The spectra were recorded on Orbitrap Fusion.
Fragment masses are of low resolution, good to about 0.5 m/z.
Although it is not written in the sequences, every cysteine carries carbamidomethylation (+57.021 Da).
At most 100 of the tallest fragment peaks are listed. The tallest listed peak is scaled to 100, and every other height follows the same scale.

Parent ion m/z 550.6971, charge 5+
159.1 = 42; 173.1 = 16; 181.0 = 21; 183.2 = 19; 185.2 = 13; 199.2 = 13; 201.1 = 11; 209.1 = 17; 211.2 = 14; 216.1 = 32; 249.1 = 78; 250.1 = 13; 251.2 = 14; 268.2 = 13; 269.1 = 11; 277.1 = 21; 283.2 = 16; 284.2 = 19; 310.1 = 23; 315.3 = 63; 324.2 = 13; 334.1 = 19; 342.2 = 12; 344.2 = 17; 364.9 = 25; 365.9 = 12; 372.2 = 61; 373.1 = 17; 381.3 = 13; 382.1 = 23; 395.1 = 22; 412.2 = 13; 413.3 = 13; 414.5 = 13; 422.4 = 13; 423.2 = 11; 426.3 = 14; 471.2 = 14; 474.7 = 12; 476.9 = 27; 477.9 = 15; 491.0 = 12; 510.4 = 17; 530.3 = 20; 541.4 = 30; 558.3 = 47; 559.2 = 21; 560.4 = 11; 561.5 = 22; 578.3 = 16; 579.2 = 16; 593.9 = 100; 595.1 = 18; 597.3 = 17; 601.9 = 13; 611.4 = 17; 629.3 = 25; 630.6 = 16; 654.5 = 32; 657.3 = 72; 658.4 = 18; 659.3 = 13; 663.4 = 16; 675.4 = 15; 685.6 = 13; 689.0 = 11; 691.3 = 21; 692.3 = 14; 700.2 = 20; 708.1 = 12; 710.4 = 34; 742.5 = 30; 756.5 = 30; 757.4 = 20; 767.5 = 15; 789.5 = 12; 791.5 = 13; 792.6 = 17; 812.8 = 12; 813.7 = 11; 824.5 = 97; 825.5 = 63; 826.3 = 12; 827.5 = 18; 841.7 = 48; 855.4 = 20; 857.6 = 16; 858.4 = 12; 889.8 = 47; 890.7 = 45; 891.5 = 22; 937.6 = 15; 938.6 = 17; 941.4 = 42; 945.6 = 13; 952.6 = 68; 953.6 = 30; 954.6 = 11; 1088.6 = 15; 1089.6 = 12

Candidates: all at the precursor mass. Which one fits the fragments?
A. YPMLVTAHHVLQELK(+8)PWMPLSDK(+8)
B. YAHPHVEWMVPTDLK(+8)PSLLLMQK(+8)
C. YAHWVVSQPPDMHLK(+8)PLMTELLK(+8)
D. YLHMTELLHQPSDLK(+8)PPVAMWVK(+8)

The answer is C. A count of matched b and y ions gives 6 for A, 7 for B, 21 for C and 9 for D.

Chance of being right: 0.99
Peak assignments: 593.9 -> y15 3+; 657.3 -> b5; 952.6 -> y8; 372.2 -> b3; 841.7 -> y14 2+; 889.8 -> y15 2+; 558.3 -> b4; 159.1 -> imm(W); 953.6 -> y8 isotope; 742.5 -> y6; 756.5 -> b6; 559.2 -> b4 isotope; 530.3 -> a4; 658.4 -> b5 isotope; 611.4 -> y5; 373.1 -> b3 isotope; 344.2 -> a3; 510.4 -> y4; 1088.6 -> y9; 251.2 -> y2-NH3; 381.3 -> y3; 422.4 -> b7 2+; 268.2 -> y2; 1089.6 -> y9 isotope